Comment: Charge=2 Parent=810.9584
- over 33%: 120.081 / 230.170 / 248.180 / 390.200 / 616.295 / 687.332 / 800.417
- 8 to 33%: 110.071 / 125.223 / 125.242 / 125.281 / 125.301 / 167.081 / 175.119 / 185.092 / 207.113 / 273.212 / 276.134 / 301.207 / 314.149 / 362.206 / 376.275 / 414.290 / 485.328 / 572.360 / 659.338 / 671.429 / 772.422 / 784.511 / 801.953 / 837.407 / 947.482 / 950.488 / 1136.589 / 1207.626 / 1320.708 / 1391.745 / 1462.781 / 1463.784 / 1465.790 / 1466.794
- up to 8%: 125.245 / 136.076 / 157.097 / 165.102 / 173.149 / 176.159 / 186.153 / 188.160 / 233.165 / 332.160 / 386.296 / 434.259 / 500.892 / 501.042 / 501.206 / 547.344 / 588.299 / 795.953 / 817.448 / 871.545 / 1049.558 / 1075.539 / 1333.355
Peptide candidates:
#1 (+229.16)-ALASVLSSNSSSLR (prob. 70%)
#2 (+229.16)-ALASVISSNSSSLR (prob. 30%)
Peak labels (first sequence): 175.119 = y(1); 837.407 = y(8); 950.488 = y(9); 1049.558 = y(10); 1136.589 = y(11); 1207.626 = y(12); 1320.708 = y(13); 301.207 = b(1); 414.290 = b(2); 485.328 = b(3); 572.360 = b(4); 671.429 = b(5); 784.511 = b(6); 871.545 = b(7); 273.212 = a(1); 386.296 = a(2); 801.953 = prec-H2O^2+; 230.170 = cleaved tag

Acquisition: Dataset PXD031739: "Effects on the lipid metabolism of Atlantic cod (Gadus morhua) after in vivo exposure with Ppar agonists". Sample species: Gadus morhua. Sample details: material: liver. Digestion protease: trypsin. Measured on Q Exactive (HCD).